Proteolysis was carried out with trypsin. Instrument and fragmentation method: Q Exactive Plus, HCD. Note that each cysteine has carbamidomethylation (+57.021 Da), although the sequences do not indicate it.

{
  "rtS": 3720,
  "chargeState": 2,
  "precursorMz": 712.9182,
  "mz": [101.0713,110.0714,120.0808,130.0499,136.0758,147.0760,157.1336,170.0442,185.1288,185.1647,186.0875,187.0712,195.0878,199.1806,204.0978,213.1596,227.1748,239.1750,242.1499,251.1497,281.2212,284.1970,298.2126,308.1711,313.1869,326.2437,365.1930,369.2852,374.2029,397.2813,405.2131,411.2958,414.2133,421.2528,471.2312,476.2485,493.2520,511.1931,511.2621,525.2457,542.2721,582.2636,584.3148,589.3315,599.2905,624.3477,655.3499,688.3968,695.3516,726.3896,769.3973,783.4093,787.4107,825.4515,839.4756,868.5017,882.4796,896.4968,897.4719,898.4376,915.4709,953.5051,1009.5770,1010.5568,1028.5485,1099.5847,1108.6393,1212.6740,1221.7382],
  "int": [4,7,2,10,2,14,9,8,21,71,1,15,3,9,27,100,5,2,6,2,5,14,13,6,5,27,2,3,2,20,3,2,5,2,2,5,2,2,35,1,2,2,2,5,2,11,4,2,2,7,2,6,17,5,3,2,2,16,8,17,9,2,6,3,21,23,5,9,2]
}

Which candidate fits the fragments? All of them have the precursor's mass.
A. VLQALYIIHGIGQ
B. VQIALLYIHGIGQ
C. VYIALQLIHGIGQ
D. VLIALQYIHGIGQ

D
Totals of matched b and y ions: 10 for A, 8 for B, 8 for C and 15 for D.

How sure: 99%
Assigned peaks: imm(Q) at 101.0713, imm(H) at 110.0714, y(1)-NH3 at 130.0499, imm(Y) at 136.0758, y(1) at 147.0760, int(IA-CO) at 157.1336, int(IA) at 185.1288, a(2) at 185.1647, y(2)-H2O at 186.0875, y(2)-NH3 at 187.0712, int(HG) at 195.0878, int(LI-CO) at 199.1806, y(2) at 204.0978, b(2) at 213.1596, int(LI) at 227.1748, int(LQ) at 242.1499, int(IH) at 251.1497, int(LIA) at 298.2126, int(IHG) at 308.1711, int(ALQ) at 313.1869, b(3) at 326.2437, int(HGIG) at 365.1930, a(4) at 369.2852, y(4) at 374.2029, b(4) at 397.2813, int(LQY) at 405.2131, int(LIAL) at 411.2958, int(YIH) at 414.2133, int(IHGI) at 421.2528, int(YIHG) at 471.2312, int(ALQY) at 476.2485, y(5) at 511.2621, int(QYIH) at 542.2721, y(6) at 624.3477, y(7) at 787.4107, y(8)-NH3 at 898.4376, y(8) at 915.4709, y(9) at 1028.5485, y(10) at 1099.5847, b(10) at 1108.6393, y(11) at 1212.6740, b(11) at 1221.7382